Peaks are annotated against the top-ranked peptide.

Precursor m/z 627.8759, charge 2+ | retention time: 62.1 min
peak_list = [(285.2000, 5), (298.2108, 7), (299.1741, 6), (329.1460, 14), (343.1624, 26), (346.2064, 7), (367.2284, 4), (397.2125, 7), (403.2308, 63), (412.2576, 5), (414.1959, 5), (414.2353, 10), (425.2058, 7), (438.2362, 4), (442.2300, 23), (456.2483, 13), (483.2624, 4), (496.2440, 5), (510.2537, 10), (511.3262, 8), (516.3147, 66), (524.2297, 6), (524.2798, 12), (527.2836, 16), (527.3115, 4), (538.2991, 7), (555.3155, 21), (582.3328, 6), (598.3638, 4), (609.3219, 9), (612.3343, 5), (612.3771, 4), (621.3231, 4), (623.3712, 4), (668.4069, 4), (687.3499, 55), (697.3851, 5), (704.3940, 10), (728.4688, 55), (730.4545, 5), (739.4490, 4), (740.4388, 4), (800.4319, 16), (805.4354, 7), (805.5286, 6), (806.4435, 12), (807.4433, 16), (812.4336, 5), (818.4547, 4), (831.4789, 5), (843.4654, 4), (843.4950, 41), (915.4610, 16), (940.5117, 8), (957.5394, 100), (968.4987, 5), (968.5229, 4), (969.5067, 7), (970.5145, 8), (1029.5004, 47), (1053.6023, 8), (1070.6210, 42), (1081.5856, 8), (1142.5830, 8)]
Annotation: y3 +QAK 346.2064; y4 +G 403.2308; y5 +I 516.3147; y7 +VL 728.4688; y8 +D 843.4950; y9 +N 957.5394; y10 +L 1070.6210; b3 +ALL 298.2108; b4 +N 412.2576; b5 +D 527.2836; y6-17 612.3771; y9-17 940.5117; y10-17 1053.6023; b5-17 510.2537; b6-17 609.3219; int(IGQ) 299.1741; int(NDV) 329.1460; int(LND) 343.1624; int(LNDV) 442.2300; int(LLND) 456.2483
Suggested sequence: ALLNDVLIGQAK [confident, 99%]
Mods: none | Calculated monoisotopic mass: 1253.7343 Da | Precursor error: +2.3 ppm | Intensity explained: 57% | Bond coverage: 7 of 11 | Neutral mass: 1253.737 Da

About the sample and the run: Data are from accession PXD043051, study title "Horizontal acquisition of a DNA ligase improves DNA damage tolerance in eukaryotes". The biological source of the sample is Adineta vaga. Sample details: material: whole animal soluble protein extract. Digest: trypsin. Source instrument: timsTOF Pro.